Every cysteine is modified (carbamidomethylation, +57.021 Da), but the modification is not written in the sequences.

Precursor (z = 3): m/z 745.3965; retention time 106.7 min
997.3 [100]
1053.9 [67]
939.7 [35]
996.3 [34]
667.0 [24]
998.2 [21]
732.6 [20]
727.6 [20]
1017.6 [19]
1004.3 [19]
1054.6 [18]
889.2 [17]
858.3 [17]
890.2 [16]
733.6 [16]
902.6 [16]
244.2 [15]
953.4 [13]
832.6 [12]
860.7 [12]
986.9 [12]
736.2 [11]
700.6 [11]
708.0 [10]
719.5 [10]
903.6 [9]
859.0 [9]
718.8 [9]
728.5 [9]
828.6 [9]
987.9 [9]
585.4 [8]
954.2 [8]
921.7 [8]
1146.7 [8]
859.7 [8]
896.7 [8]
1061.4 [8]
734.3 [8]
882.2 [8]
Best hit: ISEIEKMEEDGLFEVLPKK
Est. probability: 90%
Other possibilities: none
Precursor mass error: +5.6 ppm; Explained intensity: 12%; Cleavages seen: 6 of 18; Protein: Small ribosomal subunit protein uS2 (rpsB, A6QGF6); Position in protein: 114-132; Species: Staphylococcus aureus
Peak assignments: [(1017.6, "y17++"), (953.4, "y16++"), (860.7, "y7+"), (700.6, "b6+"), (708.0, "y18+++"), (896.7, "y15++"), (1061.4, "y18++")]

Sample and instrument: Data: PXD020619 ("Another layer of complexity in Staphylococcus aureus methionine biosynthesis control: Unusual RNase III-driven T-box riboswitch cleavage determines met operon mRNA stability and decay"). Sample source (organism): Staphylococcus aureus subsp. aureus str. Newman. The sample: strain: Newman; material: cells; medium: chemically defined medium without methionine; treatment: methionine addition after methionine deprivation; dose: 10 mM methionine; time: 240 min after methionine addition; method: Orbitrap Elite, label-free. The peptides result from digestion with trypsin. Note that fragmentation was by CID. Fragments were measured at unit resolution, so match them within 0.5 m/z.